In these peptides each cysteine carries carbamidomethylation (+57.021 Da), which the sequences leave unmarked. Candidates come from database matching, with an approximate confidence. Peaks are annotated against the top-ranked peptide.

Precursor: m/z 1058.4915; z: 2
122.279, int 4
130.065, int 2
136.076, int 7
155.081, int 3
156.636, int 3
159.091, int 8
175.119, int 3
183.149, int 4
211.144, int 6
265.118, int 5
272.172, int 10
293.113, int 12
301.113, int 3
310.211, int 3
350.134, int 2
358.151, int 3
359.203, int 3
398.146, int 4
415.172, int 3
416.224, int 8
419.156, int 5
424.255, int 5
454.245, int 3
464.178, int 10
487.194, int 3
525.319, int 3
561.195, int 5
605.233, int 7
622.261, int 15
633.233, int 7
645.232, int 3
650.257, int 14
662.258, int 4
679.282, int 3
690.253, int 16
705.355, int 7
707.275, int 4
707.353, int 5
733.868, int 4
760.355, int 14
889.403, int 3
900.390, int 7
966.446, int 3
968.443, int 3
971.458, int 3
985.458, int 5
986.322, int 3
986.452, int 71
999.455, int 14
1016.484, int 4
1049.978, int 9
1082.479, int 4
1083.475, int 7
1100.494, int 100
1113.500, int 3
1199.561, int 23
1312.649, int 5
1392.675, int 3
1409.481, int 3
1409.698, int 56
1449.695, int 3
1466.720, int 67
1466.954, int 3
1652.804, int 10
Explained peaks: y1 +R at 175.119, y2 +P at 272.172, y3 +S at 359.203, y4 +G at 416.224, y7 +SQQ(+0.98) at 760.355, y8 +E at 889.403, y9 +P at 986.452, y10 +N at 1100.494, y11 +V at 1199.561, y12 +L at 1312.649, y13 +P at 1409.698, y13^2 at 705.355, y14 +G at 1466.720, y14^2 at 733.868, y15 +W at 1652.804, b2 +YE at 293.113, b3 +G at 350.134, b4 +N at 464.178, b5 +W at 650.257, b6 +G at 707.275, b9 +PLV at 1016.484, y9-18 at 968.443, y10-18 at 1082.479, y10-17 at 1083.475, y13-17 at 1392.675, y14-17 at 1449.695, b5-17 at 633.233, b6-17 at 690.253, b8-17 at 900.390, b9-17 at 999.455, b10-17 at 1113.500, a2 at 265.118, a5 at 622.261, a6 at 679.282, p-17^2 at 1049.978, int(GP) at 155.081, int(PL-28) at 183.149, int(PL) at 211.144, int(EGN) at 301.113, int(PLV) at 310.211, int(GNW) at 358.151, int(GNWG) at 415.172, int(PLVN) at 424.255, int(WGPL) at 454.245, int(EGNW) at 487.194, Imm-Y at 136.076, Imm-W at 159.091
Peptide candidates:
1. YEGNWGPLVNPESQQ(+0.98)GSPR 55%
2. YEGNWGPLVNPESQ(+0.98)QGSPR 40%
Too few site-determining ions to place the modification firmly.
Source protein: Glycinin G4 (GY4, P02858); Neutral mass: 2114.968 Da

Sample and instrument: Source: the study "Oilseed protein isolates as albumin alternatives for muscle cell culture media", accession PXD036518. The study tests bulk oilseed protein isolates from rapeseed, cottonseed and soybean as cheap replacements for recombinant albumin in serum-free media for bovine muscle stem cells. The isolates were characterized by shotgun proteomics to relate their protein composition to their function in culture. Recorded for this sample: organism: Glycine max; material: soybean protein isolate; extract: alkaline extraction, acid precipitation, soluble at pH 7.2, ultrafiltration 3 kDa. The peptides come from proteins digested with trypsin. MS/MS on Orbitrap Exploris 480, fragmentation by HCD.